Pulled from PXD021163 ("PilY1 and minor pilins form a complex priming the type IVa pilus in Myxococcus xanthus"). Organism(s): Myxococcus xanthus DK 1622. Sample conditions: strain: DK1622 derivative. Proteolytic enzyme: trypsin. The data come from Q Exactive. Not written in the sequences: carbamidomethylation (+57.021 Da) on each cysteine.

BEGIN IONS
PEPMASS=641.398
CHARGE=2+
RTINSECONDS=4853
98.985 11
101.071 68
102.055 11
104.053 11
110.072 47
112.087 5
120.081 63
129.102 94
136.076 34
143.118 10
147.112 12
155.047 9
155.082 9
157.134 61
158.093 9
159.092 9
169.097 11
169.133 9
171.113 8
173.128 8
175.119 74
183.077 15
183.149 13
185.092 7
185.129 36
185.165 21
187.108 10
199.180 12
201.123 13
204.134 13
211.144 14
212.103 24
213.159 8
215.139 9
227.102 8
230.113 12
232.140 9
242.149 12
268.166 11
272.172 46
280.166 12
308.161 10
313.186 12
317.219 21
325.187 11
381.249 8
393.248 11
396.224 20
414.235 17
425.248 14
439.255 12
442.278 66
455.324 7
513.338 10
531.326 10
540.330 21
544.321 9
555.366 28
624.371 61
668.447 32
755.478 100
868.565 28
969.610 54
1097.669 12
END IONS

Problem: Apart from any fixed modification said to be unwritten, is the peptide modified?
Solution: No modifications to list.

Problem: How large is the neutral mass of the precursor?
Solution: That works out to 1280.781 Da: (m/z − 1.00728) × 2.

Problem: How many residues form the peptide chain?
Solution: Residue count: 12.

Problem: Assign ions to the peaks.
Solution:
175.12,y1
442.28,y4
555.37,y5
668.45,y6
755.48,y7
868.57,y8
969.61,y9
1097.67,y10
185.13,b2
313.19,b3
414.24,b4
158.09,y1-NH3
425.25,y4-NH3
540.33,y10-H2O++
396.22,b4-H2O
157.13,a2
143.12,int AV-CO
169.10,int PA
171.11,int AV
173.13,int LS-CO
183.15,int LP-CO
201.12,int LS
211.14,int LP
212.10,int QT-H2O
215.14,int TL
230.11,int QT
242.15,int LQ
268.17,int PAV
381.25,int LPAV
101.07,Imm-Q
112.09,Imm-R-NH3

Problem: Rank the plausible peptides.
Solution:
1. ALQTLSLLPAVR (very high)

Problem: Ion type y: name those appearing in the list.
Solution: y1, y4, y5, y6, y7, y8, y9 and y10.

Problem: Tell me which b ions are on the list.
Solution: b2, b3 and b4.